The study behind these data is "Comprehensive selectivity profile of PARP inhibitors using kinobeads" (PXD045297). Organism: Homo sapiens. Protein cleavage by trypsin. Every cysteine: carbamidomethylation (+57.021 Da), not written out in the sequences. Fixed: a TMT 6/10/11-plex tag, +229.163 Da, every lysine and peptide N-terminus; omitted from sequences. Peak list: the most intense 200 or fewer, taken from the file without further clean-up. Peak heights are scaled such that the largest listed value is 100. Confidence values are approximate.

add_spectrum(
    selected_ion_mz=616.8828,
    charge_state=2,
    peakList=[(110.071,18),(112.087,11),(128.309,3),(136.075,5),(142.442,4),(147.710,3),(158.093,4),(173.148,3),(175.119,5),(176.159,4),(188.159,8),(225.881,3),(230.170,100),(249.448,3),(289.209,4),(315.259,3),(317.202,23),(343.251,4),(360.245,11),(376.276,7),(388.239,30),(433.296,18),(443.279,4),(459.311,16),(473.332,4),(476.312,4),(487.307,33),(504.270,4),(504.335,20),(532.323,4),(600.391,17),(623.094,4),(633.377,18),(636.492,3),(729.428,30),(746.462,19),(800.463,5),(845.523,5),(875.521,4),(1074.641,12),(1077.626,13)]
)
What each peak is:
ion	m/z
whole tag	230.17
b3	487.31
b2	388.24
b5	729.43
b1	317.20
y3	504.34
y5	746.46
y2	433.30
y4	633.38
b4	600.39
a3	459.31
a2	360.25
y1	376.28
y6	845.52
b6	800.46
a1	289.21
Putative peptide: SAVLEAGK
Estimated probability: 99%
PTMs: only the fixed ones
Formula: C49[13C]8H99N11[15N]2O16
Calculated mass: 1231.7542 Da
Mass error: -2.5 ppm
Cleavages seen: 7 of 7
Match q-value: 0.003
From protein: Tyrosine-protein kinase ABL1 (ABL1, P00519)
Protein's organism: Homo sapiens
Neutral mass: 1231.751 Da